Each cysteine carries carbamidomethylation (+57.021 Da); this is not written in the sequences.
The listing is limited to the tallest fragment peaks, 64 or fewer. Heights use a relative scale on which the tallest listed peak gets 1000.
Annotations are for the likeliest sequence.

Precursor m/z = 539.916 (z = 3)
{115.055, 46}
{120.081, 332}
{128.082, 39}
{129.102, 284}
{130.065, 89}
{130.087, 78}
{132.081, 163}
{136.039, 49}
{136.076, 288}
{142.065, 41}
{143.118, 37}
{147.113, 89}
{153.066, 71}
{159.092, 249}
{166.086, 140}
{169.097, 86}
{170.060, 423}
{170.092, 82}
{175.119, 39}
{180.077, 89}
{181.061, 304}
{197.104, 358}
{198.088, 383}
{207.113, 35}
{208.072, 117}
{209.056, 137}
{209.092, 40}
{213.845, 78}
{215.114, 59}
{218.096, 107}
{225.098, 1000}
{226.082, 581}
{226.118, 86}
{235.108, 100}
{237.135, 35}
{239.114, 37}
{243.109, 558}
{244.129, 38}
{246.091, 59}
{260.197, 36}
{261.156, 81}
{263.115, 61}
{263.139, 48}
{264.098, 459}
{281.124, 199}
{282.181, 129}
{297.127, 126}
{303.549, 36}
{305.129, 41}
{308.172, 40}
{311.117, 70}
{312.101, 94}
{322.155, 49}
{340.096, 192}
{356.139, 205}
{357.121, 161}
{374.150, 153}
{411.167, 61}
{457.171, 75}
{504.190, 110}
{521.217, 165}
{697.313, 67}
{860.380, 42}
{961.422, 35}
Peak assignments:
* 147.11 = y(1)
* 261.16 = y(2)
* 697.31 = y(6)
* 860.38 = y(7)
* 961.42 = y(8)
* 129.10 = y(1)-18
* 130.09 = y(1)-17
* 244.13 = y(2)-17
* 297.13 = y(5)-17^2
* 322.16 = a(2)
* 136.08 = Y immonium
* 159.09 = W immonium
Matches:
  WYAVHTYSGYENK (90%)
PTMs: none
Monoisotopic mass: 1616.7260 Da
Matched intensity: 15%
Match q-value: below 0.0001
Protein: Transcription termination/antitermination protein NusG (nusG, P0A095)
Location: 10-22
Order not shown by the fragments: W1-H5, S8-E11

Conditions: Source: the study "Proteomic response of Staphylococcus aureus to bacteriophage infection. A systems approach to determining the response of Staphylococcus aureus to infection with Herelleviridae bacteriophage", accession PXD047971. The sample analysed here came from Staphylococcus aureus. Conditions of this sample: strain: SA191REV (sequence type 239); material: cells; medium: LB. Peptides were generated by digestion with trypsin. Spectrometer: Q Exactive HF.